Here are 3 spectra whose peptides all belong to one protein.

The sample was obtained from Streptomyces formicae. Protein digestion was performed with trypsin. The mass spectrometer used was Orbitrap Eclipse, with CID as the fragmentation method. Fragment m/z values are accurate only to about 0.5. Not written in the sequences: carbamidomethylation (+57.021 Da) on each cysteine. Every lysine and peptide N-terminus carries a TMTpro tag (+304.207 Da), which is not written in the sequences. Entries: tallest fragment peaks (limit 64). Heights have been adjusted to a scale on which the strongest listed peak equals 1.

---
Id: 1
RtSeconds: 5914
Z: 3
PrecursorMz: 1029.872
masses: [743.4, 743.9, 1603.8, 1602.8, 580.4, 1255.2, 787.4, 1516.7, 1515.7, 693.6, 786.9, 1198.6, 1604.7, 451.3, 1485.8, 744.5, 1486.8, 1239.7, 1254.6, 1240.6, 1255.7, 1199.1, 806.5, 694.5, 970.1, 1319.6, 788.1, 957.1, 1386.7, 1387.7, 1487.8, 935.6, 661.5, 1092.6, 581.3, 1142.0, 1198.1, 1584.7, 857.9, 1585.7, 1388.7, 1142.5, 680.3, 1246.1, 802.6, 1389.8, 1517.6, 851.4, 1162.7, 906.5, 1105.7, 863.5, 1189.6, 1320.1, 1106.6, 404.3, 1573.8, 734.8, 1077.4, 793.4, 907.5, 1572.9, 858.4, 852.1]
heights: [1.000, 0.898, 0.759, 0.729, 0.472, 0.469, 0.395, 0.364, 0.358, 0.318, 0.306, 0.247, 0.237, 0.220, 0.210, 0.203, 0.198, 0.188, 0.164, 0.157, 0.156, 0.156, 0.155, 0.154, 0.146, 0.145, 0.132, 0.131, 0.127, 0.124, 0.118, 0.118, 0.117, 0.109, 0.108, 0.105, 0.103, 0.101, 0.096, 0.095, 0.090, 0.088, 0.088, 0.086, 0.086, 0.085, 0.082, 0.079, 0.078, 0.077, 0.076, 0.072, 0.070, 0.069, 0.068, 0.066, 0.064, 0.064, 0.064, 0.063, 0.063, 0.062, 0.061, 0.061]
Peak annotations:
451.3 y1+ +K
580.4 y2+ +E
693.6 y3+ +L
806.5 y4+ +L
935.6 y5+ +E
1105.7 y7+ +GL
1162.7 y8+ +G
1485.8 y11+ +PPE
743.4 y11++
1572.9 y12+ +S
786.9 y12++
851.4 y13++ +E
404.3 b1+ +V
661.5 b4+ +SGL
863.5 b6+ +SD
1092.6 b9+ +GGD
1239.7 b10+ +F
1386.7 b11+ +F
1515.7 b12+ +E
1602.8 b13+ +S
1142.0 b20++
1198.1 b21++ +L
1254.6 b22++ +L
1319.6 b23++ +E
1584.7 b13-H2O+
581.3 y2+ isotope
694.5 y3+ isotope
1240.6 b10+ isotope
1387.7 b11+ isotope
1486.8 y11+ isotope
1516.7 b12+ isotope
1573.8 y12+ isotope
1585.7 b13-H2O+ isotope
1603.8 b13+ isotope
Best hit: VSGLSDGGDFFESPPEGGLELLEK
Reliability: almost certain

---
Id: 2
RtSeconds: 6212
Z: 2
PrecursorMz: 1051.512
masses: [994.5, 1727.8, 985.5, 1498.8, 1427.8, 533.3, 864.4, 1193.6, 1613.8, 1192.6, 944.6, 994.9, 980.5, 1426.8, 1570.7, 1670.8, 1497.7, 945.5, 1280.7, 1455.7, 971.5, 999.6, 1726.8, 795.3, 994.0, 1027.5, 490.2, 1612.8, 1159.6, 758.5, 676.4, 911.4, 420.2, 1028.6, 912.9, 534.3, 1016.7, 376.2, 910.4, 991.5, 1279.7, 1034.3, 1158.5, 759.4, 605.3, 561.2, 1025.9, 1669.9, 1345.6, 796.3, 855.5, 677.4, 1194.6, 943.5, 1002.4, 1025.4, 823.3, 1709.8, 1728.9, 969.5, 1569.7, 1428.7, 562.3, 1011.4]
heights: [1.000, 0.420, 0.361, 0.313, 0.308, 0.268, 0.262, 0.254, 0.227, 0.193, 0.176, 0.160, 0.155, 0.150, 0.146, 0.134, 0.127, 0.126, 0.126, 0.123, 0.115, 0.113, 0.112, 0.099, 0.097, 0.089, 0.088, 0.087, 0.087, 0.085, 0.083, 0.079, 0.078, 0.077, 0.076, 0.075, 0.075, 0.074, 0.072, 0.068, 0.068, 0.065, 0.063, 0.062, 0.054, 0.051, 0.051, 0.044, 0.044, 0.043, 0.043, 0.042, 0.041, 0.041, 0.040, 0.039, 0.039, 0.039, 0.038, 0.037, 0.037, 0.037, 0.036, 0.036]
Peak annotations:
376.2 y3+ +PYP
490.2 y5+ +GG
605.3 y6+ +D
676.4 y7+ +A
823.3 y8+ +F
910.4 y9+ +S
1158.5 y11+ +TF
1569.7 y14+ +PQW
420.2 b1+ +D
533.3 b2+ +L
758.5 b4+ +PQ
944.6 b5+ +W
1192.6 b7+ +TF
1279.7 b8+ +S
1426.8 b9+ +F
1497.7 b10+ +A
1612.8 b11+ +D
1669.9 b12+ +G
1726.8 b13+ +G
1455.7 y13-NH3+
1027.5 b6-H2O+
1709.8 b13-NH3+
534.3 b2+ isotope
677.4 y7+ isotope
945.5 b5+ isotope
Best hit: DLPQWTFSFADGGPYP
Reliability: almost certain

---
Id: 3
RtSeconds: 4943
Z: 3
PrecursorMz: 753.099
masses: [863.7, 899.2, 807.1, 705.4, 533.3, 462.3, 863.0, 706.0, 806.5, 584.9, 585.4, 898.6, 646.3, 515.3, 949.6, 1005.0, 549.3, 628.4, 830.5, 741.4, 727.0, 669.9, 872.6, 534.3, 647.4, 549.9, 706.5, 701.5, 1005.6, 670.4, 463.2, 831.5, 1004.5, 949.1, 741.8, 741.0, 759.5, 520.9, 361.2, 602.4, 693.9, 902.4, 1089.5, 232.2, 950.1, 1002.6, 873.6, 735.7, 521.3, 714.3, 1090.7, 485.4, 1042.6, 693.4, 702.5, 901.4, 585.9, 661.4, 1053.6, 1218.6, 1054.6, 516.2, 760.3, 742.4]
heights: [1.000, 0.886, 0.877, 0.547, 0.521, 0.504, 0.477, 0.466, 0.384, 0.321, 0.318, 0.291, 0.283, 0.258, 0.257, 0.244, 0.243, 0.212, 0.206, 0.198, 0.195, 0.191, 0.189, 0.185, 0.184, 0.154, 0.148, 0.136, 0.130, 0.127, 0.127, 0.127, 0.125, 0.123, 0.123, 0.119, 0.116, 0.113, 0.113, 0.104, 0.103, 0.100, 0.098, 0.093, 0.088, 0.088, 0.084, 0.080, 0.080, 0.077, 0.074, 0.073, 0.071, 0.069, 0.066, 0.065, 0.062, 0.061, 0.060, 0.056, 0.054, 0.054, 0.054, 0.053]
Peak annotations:
232.2 y2+ +GR
361.2 y3+ +E
462.3 y4+ +T
533.3 y5+ +A
646.3 y6+ +L
759.5 y7+ +L
830.5 y8+ +A
901.4 y9+ +A
1002.6 y10+ +T
1089.5 y11+ +S
693.4 y15++
602.4 b3+ +VVV
701.5 b4+ +V
872.6 b7+ +GGG
520.9 b9++ +PA
584.9 b11++ +GA
714.3 b14++ +STA
806.5 b16++ +AL
863.0 b17++ +L
898.6 b18++ +A
949.1 b19++ +T
515.3 y5-H2O+
485.4 b2-H2O+
669.9 b13-H2O++
705.4 b14-H2O++
741.0 b15-H2O++
628.4 b12++ or y6-H2O+
463.2 y4+ isotope
534.3 y5+ isotope
702.5 b4+ isotope
831.5 y8+ isotope
873.6 b7+ isotope
1090.7 y11+ isotope
Best hit: VVVVGGGPAGASTAALLATEGR
Reliability: almost certain

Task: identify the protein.
FAD-binding protein (KY5_6674, A0A291QJE3).

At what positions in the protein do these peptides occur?
VVVVGGGPAGASTAALLATEGR (10-31), DLPQWTFSFADGGPYP (85-100), VSGLSDGGDFFESPPEGGLELLEK (391-414).

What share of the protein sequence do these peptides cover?
Coverage: 62 of 430 residues, 14%.